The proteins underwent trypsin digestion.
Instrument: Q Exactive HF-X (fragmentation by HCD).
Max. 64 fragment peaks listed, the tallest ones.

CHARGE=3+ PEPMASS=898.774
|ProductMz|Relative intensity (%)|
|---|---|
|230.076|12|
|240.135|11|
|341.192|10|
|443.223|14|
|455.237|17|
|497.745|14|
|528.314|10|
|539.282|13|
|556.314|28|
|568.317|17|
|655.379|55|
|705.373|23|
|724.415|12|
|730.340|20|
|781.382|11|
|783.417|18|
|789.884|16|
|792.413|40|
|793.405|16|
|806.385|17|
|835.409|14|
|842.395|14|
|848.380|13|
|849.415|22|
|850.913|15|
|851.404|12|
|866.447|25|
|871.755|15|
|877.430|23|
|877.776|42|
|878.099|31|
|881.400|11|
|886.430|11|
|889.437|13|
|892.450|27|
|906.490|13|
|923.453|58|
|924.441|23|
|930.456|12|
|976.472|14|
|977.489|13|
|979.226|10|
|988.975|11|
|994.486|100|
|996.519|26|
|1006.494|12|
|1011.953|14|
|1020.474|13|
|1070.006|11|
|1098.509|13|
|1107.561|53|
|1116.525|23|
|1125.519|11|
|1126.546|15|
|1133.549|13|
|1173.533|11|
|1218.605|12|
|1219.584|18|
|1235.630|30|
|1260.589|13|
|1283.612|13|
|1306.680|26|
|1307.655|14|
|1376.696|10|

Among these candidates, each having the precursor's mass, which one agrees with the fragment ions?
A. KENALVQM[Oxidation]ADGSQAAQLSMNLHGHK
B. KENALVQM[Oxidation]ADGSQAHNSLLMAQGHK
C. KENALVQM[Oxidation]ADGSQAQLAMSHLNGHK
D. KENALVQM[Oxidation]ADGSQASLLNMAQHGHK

Answer: C, KENALVQM[Oxidation]ADGSQAQLAMSHLNGHK.

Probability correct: 0.99
Assigned peaks: 341.192 y(3); 455.237 y(4); 568.317 y(5); 705.373 y(6); 792.413 y(7); 923.453 y(8); 994.486 y(9); 497.745 y(9)++; 1107.561 y(10); 1235.630 y(11); 1306.680 y(12); 789.884 y(15)++; 1020.474 y(19)++; 1070.006 y(20)++; 1126.546 y(21)++; 1283.612 y(24)++; 443.223 b(4); 556.314 b(5); 655.379 b(6); 930.456 b(8); 1116.525 b(10); 1260.589 b(12); 730.340 b(14)++; 850.913 b(16)++; 886.430 b(17)++; 976.472 y(9)-H2O; 1218.605 y(11)-NH3; 781.382 y(15)-NH3++; 1011.953 y(19)-NH3++; 240.135 b(2)-H2O; 539.282 b(5)-NH3; 1098.509 b(10)-H2O; 842.395 b(16)-NH3++; 877.430 b(17)-H2O++; 528.314 a(5)